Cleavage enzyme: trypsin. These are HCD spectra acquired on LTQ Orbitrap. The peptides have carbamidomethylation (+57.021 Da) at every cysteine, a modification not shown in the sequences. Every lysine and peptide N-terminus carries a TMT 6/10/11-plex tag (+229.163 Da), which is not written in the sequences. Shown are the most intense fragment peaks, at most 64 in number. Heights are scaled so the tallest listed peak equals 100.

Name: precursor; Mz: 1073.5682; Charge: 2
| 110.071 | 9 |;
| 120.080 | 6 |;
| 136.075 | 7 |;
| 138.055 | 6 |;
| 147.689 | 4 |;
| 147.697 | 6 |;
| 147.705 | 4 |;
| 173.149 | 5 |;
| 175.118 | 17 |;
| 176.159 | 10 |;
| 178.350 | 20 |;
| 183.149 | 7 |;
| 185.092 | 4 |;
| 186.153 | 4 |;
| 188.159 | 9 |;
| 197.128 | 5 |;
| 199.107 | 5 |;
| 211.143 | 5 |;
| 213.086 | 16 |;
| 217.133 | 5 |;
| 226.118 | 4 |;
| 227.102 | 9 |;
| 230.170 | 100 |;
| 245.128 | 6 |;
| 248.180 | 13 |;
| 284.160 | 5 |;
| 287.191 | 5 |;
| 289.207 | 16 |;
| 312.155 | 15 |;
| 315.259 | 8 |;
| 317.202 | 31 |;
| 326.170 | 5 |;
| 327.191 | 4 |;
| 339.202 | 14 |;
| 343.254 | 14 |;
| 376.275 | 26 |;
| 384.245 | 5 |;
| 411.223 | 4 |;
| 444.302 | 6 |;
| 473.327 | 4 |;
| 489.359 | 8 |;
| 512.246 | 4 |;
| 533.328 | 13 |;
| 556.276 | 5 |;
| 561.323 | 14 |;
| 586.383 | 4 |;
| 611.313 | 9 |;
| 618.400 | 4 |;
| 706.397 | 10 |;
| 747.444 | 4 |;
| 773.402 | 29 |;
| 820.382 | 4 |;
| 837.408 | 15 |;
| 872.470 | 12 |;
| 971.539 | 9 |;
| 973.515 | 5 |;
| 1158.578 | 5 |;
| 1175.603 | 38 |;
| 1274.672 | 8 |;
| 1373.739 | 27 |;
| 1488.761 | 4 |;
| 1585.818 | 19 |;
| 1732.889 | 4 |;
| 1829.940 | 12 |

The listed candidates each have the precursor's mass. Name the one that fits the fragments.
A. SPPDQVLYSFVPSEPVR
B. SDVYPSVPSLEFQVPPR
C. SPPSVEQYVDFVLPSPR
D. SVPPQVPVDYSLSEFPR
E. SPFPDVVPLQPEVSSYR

Answer: E
b and y ions with a match: 4 for A, 5 for B, 4 for C, 3 for D and 16 for E.

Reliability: confident, 99%
Assigned peaks:
m/z 175.118: y_1
m/z 512.246: y_4
m/z 611.313: y_5
m/z 837.408: y_7
m/z 1175.603: y_10
m/z 1274.672: y_11
m/z 1373.739: y_12
m/z 1488.761: y_13
m/z 1585.818: y_14
m/z 1732.889: y_15
m/z 1829.940: y_16
m/z 317.202: b_1
m/z 561.323: b_3
m/z 773.402: b_5
m/z 872.470: b_6
m/z 971.539: b_7
m/z 820.382: y_7-NH3
m/z 1158.578: y_10-NH3
m/z 289.207: a_1
m/z 533.328: a_3
m/z 183.149: internal PL-CO
m/z 185.092: internal PD-CO
m/z 197.128: internal VP
m/z 199.107: internal PE-CO
m/z 211.143: internal PL
m/z 213.086: internal PD
m/z 217.133: internal PF-CO
m/z 226.118: internal QP
m/z 227.102: internal PE
m/z 245.128: internal PF
m/z 312.155: internal PDV
m/z 326.170: internal PEV
m/z 339.202: internal PLQ
m/z 411.223: internal PDVV
m/z 556.276: internal PFPDV
m/z 120.080: Imm-F
m/z 136.075: Imm-Y
m/z 230.170: whole tag